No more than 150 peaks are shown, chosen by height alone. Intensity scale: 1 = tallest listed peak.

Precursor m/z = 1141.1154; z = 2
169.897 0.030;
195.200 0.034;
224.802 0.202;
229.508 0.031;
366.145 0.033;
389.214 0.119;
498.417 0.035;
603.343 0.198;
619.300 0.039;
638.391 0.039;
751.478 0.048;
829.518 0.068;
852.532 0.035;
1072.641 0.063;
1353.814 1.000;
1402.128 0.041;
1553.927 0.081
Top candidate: AYMAAGYSLPLAGSVLITIGGQK
Chance of being right: 0.90
Close rivals: none close
Mods: none
Molecular formula: C104H169N25O30S
Mass error: -1.1 ppm
Explained intensity: 74%
Bonds covered: 7 of 22
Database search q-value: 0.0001
From protein: Carbamoyl phosphate synthase arginine-specific large chain (carB, A0A060HEI9)
Location: 870-892
Labelled peaks: 389.214 [y(4)] | 603.343 [y(6) +TI] | 829.518 [y(8) +LI] | 1072.641 [y(11) +GSV] | 1353.814 [y(14) +PLA] | 1553.927 [y(16) +SL] | 366.145 [b(3) +AYM]

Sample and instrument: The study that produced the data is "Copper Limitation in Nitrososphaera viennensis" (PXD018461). Sample organism: Nitrososphaera viennensis EN76. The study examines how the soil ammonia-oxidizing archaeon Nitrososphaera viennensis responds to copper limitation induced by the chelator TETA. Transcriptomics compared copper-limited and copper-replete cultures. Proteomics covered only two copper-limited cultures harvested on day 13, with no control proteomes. Recorded for this sample: strain: EN76; material: cells; treatment: copper limitation (TETA chelator); time: 13 days; extract: TRIzol protein extract. For digestion, trypsin was used. The peptides were measured on Q Exactive Plus. Charge deconvolution was applied to those fragments whose charge was readable.